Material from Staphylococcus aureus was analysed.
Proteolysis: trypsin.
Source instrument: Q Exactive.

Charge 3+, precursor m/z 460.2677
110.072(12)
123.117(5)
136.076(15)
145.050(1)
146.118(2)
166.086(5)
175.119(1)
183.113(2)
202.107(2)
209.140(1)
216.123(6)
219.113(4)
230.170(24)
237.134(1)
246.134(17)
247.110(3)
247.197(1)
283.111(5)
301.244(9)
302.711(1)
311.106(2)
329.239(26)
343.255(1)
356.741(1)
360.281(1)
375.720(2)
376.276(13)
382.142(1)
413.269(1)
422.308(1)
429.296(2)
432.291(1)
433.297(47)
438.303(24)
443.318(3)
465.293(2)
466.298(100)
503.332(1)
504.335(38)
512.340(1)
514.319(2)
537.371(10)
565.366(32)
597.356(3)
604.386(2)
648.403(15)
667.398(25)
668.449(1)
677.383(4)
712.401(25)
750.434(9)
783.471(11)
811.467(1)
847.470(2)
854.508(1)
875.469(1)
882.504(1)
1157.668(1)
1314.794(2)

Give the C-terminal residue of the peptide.
Lysine, K.

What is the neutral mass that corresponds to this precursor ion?
The neutral mass is 1377.781 Da, from (m/z − 1.00728) × 3.

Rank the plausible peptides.
[TMT6plex]-VHVM[Oxidation]YAGK[TMT6plex]
Confidence: confident, 99%

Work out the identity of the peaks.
[(466.298, "b(2)"), (433.297, "y(2)"), (504.335, "y(3)"), (565.366, "b(3)"), (329.239, "b(1)"), (667.398, "y(4)"), (712.401, "b(4)"), (438.303, "a(2)"), (230.170, "intact tag"), (136.076, "imm(Y)"), (648.403, "b(4)-CH4SO"), (376.276, "y(1)"), (110.072, "imm(H)"), (537.371, "a(3)"), (750.434, "y(5)-CH4SO"), (301.244, "a(1)"), (283.111, "int. M[Oxidation]Y-CO"), (247.110, "int. VM[Oxidation]"), (847.470, "a(5)"), (311.106, "int. M[Oxidation]Y"), (811.467, "b(5)-CH4SO"), (875.469, "b(5)"), (209.140, "int. HV-CO"), (237.134, "int. HV"), (882.504, "b(6)-CH4SO"), (382.142, "int. M[Oxidation]YA")]

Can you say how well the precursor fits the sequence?
Taking 460.2688 as the calculated m/z, the error equals -2.3 ppm.

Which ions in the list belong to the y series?
y1, y2, y3 and y4.

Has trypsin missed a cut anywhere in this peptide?
Zero.

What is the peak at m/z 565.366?
That peak, m/z 565.366, is b(3): the first 3 residues (VHV), charge 1+.